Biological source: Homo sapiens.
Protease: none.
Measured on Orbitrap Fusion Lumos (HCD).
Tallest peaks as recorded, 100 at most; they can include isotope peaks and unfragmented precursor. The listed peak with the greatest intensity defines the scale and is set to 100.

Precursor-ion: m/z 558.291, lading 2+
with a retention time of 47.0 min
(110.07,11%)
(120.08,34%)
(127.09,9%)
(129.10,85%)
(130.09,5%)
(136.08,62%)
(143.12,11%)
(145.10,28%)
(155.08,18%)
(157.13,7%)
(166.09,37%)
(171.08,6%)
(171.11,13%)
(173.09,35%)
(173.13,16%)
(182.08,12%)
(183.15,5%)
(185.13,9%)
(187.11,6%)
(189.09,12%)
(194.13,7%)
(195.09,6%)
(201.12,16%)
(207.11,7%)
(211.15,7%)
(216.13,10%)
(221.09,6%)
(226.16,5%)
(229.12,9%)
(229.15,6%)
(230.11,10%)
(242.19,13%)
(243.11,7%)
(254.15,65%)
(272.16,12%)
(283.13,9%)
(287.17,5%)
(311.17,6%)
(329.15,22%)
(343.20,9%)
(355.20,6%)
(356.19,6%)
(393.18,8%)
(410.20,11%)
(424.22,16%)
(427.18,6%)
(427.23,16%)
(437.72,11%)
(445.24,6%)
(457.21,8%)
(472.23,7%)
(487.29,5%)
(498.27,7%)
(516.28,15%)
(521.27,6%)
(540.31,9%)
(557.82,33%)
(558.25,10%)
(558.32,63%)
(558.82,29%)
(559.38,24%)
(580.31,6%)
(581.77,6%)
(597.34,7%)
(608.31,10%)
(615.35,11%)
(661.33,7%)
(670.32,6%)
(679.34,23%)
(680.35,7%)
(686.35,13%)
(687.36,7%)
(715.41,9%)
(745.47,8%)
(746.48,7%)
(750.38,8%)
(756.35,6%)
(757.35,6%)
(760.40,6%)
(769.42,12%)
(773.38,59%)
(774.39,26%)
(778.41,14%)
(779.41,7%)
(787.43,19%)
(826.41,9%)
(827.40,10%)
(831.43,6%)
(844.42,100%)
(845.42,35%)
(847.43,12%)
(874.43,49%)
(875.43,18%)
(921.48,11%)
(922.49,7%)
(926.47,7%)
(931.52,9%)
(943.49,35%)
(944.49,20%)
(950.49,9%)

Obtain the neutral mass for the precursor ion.
It is 1114.567 Da, since (m/z − 1.00728) × 2 gives that value.

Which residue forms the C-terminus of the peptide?
Phenylalanine (F).

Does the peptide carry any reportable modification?
No, none.

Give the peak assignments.
166.09: y1, 329.15: y2, 457.21: y3, 686.35: y5, 773.38: y6, 844.42: y7, 943.49: y8, 173.09: b2, 272.16: b3, 343.20: b4, 787.43: b8, 950.49: b9, 756.35: y6-NH3, 826.41: y7-H2O, 827.40: y7-NH3, 926.47: y8-NH3, 155.08: b2-H2O, 254.15: b3-H2O, 540.31: b6-H2O, 769.42: b8-H2O, 145.10: a2, 143.12: int. VA-CO, 171.11: int. VA, 173.13: int. TV-CO, 201.12: int. TV, 216.13: int. SK, 230.11: int. TQ, 287.17: int. ASK, 393.18: int. TQY, 445.24: int. SKTQ, 521.27: int. KTQY, 120.08: imm(F), 136.08: imm(Y), 687.36: y5 M+1, 774.39: y6 M+1, 845.42: y7 M+1, 944.49: y8 M+1

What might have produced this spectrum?
ATVASKTQYF, confident

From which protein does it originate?
Myeloid cell nuclear differentiation antigen (MNDA, P41218), residues 238 to 247.